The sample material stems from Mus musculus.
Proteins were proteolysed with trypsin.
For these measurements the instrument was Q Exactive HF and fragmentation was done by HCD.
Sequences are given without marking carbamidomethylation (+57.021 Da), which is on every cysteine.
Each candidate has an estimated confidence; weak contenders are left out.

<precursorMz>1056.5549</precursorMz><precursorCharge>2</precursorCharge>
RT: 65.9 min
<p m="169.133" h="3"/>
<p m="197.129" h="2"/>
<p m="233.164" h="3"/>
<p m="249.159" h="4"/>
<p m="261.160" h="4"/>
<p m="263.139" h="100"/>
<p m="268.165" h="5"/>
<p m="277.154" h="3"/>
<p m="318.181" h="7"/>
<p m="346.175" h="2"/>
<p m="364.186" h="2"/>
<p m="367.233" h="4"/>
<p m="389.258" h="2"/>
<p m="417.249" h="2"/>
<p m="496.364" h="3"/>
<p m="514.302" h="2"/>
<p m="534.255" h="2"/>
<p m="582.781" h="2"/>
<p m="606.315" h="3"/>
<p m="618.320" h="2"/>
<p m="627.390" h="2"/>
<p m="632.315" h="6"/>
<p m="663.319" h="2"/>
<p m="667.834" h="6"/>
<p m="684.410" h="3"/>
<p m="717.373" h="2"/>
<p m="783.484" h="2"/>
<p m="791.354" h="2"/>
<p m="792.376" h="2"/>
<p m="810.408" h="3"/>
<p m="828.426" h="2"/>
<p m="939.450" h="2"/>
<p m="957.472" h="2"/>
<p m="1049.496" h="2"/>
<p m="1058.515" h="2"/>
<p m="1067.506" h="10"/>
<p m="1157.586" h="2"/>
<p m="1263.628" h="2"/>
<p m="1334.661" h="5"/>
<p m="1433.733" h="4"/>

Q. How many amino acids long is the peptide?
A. 19 residues.

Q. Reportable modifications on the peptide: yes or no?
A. No modifications to list.

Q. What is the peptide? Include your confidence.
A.
* YISLEGFEQPVAVFLGVPF | firm, 99%

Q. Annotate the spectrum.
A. 263.139 = y2, 277.154 = b2, 364.186 = b3, 606.315 = b5, 810.408 = b7, 939.450 = b8, 1067.506 = b9, 1263.628 = b11, 1334.661 = b12, 1433.733 = b13, 346.175 = b3-H2O, 1049.496 = b9-H2O, 249.159 = a2, 169.133 = int PV-CO, 197.129 = int PV, 233.164 = int FL-CO, 261.160 = int FL, 268.165 = int PVA, 318.181 = int AVF, 367.233 = int PVAV, 417.249 = int VAVF, 514.302 = int PVAVF, 627.390 = int PVAVFL